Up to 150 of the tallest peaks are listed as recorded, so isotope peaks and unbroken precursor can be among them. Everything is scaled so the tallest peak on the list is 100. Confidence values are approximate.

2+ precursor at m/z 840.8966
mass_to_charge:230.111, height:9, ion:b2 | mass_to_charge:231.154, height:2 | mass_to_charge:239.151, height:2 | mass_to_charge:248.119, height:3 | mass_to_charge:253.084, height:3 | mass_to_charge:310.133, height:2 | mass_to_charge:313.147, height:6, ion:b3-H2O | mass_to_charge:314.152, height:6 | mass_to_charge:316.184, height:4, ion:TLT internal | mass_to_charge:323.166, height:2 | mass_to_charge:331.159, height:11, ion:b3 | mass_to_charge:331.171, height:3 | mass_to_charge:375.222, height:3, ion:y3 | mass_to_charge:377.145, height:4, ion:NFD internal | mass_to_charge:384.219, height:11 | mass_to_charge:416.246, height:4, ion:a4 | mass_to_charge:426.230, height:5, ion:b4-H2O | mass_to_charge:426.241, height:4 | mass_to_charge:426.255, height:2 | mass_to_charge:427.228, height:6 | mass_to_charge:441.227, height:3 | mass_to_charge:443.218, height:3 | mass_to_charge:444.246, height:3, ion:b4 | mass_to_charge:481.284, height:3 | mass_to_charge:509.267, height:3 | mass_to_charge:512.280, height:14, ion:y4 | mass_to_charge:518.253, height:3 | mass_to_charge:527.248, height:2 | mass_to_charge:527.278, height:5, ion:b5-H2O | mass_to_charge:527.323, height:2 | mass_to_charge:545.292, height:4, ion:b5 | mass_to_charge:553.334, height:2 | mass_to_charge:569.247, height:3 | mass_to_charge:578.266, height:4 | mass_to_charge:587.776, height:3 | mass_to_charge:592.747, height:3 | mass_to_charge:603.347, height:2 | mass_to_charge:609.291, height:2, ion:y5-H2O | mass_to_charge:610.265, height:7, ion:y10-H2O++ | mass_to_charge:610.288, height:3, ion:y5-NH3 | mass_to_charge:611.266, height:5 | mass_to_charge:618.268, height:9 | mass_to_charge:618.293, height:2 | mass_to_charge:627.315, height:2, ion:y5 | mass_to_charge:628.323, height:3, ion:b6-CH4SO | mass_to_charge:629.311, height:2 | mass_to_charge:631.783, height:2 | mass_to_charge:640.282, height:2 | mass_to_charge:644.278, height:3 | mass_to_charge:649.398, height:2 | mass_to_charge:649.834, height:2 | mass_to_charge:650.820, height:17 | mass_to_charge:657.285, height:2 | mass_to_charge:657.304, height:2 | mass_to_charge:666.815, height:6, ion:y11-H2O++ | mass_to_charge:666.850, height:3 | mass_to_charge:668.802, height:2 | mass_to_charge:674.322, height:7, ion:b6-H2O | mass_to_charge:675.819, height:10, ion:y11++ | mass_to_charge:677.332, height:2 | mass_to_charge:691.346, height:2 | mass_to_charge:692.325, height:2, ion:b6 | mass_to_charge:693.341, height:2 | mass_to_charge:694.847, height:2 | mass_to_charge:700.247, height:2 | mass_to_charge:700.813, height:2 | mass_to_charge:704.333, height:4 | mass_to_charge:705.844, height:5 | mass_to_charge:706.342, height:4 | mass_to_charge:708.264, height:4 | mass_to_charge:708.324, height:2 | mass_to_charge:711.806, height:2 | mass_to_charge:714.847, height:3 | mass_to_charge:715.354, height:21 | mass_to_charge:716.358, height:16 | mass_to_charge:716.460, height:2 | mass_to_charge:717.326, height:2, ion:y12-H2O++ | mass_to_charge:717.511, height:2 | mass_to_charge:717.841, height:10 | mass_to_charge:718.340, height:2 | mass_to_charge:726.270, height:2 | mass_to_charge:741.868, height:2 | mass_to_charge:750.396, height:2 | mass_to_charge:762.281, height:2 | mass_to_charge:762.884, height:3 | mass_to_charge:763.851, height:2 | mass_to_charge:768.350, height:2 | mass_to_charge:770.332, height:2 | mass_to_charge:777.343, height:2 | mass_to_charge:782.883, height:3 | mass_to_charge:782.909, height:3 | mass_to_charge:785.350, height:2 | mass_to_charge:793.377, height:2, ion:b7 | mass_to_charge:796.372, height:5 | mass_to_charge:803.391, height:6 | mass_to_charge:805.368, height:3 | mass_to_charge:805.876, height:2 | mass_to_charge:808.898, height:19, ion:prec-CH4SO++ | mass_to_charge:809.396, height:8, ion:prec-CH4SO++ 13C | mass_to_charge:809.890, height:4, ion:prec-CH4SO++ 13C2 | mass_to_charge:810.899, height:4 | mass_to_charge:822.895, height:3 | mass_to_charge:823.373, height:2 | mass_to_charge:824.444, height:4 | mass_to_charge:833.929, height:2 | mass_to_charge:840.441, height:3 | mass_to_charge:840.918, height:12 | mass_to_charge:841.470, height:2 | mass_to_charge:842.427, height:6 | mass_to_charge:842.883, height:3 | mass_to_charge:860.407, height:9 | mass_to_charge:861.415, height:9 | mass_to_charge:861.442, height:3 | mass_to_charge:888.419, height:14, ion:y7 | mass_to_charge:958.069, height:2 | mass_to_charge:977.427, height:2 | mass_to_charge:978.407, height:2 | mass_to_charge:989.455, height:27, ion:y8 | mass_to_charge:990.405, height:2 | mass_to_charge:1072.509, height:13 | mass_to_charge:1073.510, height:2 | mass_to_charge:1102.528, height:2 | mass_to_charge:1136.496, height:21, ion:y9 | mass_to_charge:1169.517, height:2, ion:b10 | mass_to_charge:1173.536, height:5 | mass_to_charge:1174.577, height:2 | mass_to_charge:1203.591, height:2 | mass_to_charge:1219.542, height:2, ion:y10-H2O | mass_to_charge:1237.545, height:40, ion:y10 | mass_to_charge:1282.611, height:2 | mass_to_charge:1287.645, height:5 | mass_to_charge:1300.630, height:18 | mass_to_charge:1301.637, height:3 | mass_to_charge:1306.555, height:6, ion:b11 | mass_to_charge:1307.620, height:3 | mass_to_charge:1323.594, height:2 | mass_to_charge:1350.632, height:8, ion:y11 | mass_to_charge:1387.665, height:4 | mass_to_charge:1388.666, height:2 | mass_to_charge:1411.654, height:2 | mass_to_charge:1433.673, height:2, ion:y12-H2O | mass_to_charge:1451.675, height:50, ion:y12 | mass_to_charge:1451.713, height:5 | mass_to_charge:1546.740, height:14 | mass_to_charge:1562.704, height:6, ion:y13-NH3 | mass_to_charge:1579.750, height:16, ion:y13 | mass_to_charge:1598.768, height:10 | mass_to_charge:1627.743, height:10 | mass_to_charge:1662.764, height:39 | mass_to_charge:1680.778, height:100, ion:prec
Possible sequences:
1. TQTLTM(+15.99)TNFDHLDK, firm
Mods: oxidation on M6
Error: -2.3 ppm
Intensity explained: 48%
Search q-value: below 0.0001
Precursor neutral mass: 1679.779 Da
Stretches of unproven order: N8-F9, L12-K14

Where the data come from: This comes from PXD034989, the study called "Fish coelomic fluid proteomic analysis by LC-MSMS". The study characterises the proteome of rainbow trout coelomic fluid and looks for proteins that explain why salmonid eggs stay viable after ovulation. Coelomic fluid from three salmonid species was compared with ovarian fluid from non-salmonid fishes. Rainbow trout coelomic fluid was also fractionated by gel filtration and anion exchange, and the fractions that preserved egg viability were analysed. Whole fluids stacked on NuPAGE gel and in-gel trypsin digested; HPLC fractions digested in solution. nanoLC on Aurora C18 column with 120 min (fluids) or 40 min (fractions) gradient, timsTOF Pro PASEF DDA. The digesting enzyme was trypsin. Measured on timsTOF Pro.